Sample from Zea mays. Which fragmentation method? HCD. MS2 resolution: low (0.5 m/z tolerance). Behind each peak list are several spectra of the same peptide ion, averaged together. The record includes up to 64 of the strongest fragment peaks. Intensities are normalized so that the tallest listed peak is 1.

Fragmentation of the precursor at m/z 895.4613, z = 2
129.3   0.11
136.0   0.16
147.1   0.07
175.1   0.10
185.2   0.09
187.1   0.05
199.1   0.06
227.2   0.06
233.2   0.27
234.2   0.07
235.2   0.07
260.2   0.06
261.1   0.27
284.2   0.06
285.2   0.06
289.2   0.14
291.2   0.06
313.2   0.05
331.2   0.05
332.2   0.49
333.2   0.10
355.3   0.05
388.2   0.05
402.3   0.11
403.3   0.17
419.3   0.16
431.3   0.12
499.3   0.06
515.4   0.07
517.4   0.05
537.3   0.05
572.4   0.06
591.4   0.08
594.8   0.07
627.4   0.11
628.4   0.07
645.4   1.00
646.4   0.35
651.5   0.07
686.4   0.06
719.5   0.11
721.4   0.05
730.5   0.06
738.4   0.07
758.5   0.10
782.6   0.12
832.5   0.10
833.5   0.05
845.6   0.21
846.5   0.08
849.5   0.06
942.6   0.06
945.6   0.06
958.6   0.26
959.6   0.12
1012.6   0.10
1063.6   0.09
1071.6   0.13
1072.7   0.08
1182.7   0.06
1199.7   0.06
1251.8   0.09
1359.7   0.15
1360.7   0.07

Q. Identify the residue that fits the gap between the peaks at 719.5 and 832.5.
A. The gap is 113.0, which matches leucine or isoleucine (L/I), residue mass 113.1.

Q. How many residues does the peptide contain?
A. Peptide length = 17 residues.

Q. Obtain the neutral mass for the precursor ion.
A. 1788.908 Da, where the mass equals 2 times (m/z − 1.00728).

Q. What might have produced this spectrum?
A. PYAVC(+57.02)QILSIPEGAGSK
Confidence: very high

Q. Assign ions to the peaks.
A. 147.1 y_1, 233.2 a_2, 234.2 y_2, 261.1 b_2, 291.2 y_3, 332.2 b_3, 402.3 y_5-NH3, 403.3 a_4, 419.3 y_5, 431.3 b_4, 591.4 b_5, 627.4 y_7-H2O, 645.4 y_7, 646.4 y_7 13C, 719.5 b_6, 758.5 y_8, 832.5 b_7, 833.5 b_7 13C, 845.6 y_9, 846.5 y_9 13C, 945.6 b_8, 958.6 y_10, 959.6 y_10 13C, 1071.6 y_11, 1072.7 y_11 13C, 1182.7 y_12-NH3, 1199.7 y_12, 1359.7 y_13, 1360.7 y_13 13C